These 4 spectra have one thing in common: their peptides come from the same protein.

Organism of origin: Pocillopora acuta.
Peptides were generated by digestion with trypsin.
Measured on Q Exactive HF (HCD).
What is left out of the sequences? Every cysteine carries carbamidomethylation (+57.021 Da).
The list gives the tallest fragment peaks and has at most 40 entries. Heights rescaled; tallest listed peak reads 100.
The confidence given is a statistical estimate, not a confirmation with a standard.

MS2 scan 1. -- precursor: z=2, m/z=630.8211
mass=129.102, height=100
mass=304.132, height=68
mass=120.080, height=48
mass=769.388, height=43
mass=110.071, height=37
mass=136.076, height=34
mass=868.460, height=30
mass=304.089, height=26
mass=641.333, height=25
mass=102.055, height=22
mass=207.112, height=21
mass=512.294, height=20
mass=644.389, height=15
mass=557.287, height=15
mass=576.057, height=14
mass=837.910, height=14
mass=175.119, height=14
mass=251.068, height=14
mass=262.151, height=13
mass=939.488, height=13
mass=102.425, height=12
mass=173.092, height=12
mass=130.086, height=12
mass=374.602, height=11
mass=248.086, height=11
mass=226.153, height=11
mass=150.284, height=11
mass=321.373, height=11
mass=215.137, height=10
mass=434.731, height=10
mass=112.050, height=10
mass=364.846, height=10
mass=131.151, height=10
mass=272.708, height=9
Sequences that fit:
* FSSAVQEHLSR (0.99)
Annotation: 102.055 immonium E, 110.071 immonium H, 120.080 immonium F, 175.119 y1, 207.112 a2, 262.151 y2, 304.132 b3-H2O, 434.731 y7²⁺, 512.294 y4, 557.287 y10²⁺, 641.333 y5, 769.388 y6, 868.460 y7, 939.488 y8

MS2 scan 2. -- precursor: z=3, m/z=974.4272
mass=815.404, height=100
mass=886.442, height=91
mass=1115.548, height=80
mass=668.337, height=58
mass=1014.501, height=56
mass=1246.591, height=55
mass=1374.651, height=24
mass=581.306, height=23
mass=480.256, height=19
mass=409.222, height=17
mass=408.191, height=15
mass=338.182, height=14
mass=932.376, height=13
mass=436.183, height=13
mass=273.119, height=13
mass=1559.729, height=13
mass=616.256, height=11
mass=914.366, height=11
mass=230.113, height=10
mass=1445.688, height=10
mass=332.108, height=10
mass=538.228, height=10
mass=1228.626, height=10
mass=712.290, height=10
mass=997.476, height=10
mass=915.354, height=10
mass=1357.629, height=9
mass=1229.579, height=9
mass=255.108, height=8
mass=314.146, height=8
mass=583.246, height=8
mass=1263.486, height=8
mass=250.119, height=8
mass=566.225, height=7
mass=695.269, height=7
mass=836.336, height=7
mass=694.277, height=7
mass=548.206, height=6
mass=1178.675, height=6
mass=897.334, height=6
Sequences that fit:
* GTNYFEGYSEDVNAQMTQAFSTAAYR (0.99)
Annotation: 230.113 TQ internal, 255.108 b3-H2O, 273.119 b3, 314.146 NAQ internal, 332.108 SED internal, 338.182 y2, 408.191 a4, 409.222 y3, 436.183 b4, 480.256 y4, 566.225 b5-NH3, 581.306 y5, 583.246 b5, 668.337 y6, 694.277 b6-H2O, 695.269 b6-NH3, 712.290 b6, 815.404 y7, 886.442 y8, 914.366 b8-H2O, 915.354 b8-NH3, 932.376 b8, 997.476 y9-NH3, 1014.501 y9, 1115.548 y10, 1246.591 y11, 1263.486 b11, 1357.629 y12-NH3, 1374.651 y12, 1445.688 y13, 1559.729 y14

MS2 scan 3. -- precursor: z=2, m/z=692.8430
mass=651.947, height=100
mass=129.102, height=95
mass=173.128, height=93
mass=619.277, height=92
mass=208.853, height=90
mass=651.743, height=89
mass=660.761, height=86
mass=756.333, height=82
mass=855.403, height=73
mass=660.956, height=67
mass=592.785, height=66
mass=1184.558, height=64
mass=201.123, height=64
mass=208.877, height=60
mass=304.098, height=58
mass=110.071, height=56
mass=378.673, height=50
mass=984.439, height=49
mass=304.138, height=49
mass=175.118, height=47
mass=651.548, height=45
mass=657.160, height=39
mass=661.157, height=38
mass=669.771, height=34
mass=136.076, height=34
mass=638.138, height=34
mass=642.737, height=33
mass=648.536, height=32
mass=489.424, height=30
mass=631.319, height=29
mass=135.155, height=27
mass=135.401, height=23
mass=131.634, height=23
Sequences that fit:
* TVSLEVHGSNADR (0.99)
Annotation: 110.071 immonium H, 173.128 a2, 175.118 y1, 201.123 b2, 378.673 y7²⁺, 592.785 y11²⁺, 619.277 y6, 756.333 y7, 855.403 y8, 984.439 y9, 1184.558 y11

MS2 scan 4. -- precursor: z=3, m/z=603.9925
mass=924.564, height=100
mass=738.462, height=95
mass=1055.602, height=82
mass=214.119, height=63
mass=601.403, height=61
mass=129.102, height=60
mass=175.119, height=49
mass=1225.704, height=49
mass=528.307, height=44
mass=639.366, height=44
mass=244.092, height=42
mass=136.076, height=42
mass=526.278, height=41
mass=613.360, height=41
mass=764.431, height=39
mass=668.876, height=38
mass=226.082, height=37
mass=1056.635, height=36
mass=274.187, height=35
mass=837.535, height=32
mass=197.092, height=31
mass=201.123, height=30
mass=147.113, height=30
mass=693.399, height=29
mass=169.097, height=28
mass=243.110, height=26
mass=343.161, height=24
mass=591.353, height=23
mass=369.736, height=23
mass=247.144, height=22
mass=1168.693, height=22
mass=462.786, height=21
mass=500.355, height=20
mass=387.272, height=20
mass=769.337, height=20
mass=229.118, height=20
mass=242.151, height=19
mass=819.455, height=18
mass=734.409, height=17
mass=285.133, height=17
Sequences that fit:
* VNENQGLMSVHTLLVR (0.99)
Annotation: 175.119 y1, 197.092 b2-NH3, 214.119 b2, 226.082 NE-H2O internal, 243.110 NQ internal, 244.092 NE internal, 274.187 y2, 343.161 b3, 369.736 y6²⁺, 387.272 y3, 462.786 y8²⁺, 500.355 y4, 528.307 y9²⁺, 601.403 y5, 613.360 y11²⁺, 668.876 y12-NH3²⁺, 734.409 y13²⁺, 738.462 y6, 837.535 y7, 924.564 y8, 1055.602 y9, 1168.693 y10, 1225.704 y11

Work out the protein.
Peroxidase (PMEA_00003783, A0AAU9WDK4, Pocillopora meandrina).

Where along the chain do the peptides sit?
TVSLEVHGSNADR (243-255), VNENQGLMSVHTLLVR (410-425), GTNYFEGYSEDVNAQMTQAFSTAAYR (485-510), FSSAVQEHLSR (581-591).

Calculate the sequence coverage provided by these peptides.
The peptides include 66 of the 801 residues of the protein (8%).